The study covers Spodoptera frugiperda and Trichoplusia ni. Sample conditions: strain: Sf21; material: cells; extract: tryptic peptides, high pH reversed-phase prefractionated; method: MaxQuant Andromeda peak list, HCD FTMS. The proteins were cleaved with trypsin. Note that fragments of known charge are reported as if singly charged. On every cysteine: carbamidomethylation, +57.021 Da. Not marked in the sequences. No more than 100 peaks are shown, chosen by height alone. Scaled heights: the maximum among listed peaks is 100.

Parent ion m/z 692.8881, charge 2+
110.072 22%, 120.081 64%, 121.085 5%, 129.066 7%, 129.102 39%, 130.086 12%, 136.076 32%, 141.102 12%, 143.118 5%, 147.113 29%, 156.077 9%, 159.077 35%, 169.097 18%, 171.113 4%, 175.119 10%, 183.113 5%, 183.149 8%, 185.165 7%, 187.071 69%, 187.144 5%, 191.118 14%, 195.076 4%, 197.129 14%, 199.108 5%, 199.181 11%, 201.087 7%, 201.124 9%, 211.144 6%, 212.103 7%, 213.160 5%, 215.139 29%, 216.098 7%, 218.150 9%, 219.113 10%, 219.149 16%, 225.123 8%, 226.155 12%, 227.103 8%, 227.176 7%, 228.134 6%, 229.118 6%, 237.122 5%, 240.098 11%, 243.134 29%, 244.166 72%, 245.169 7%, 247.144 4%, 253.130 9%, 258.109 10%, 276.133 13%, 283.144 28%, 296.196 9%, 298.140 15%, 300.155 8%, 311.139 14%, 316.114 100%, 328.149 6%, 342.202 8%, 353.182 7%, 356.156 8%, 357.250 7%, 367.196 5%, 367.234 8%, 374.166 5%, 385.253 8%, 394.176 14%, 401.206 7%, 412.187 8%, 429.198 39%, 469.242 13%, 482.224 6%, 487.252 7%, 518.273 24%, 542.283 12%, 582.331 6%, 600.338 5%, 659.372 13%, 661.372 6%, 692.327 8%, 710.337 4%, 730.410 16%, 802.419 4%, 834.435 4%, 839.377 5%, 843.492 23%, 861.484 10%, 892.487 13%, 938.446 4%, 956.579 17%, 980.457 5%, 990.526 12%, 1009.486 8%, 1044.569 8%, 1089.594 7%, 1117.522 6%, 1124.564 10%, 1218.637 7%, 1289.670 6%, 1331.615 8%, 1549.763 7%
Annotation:
147.113 → y(1) +K
244.166 → y(2) +P
357.250 → y(3) +I
659.372 → y(6) +SQS
730.410 → y(7) +A
843.492 → y(8) +L
956.579 → y(9) +I
187.071 → b(2) +DA
316.114 → b(3) +E
429.198 → b(4) +I
542.283 → b(5) +I
129.102 → y(1)-H2O
130.086 → y(1)-NH3
226.155 → y(2)-H2O
159.077 → a(2)
401.206 → a(4)
374.166 → internal-ASQS
245.169 → y(2) isotope
Proposed sequence: DAEIILASQSIPK (confidence 99%)
Mods: none; Elemental formula: C61H105N15O21; Intensity explained: 38%; Bonds covered: 9 of 12; Order taken from the database: D1-A2, S8-S10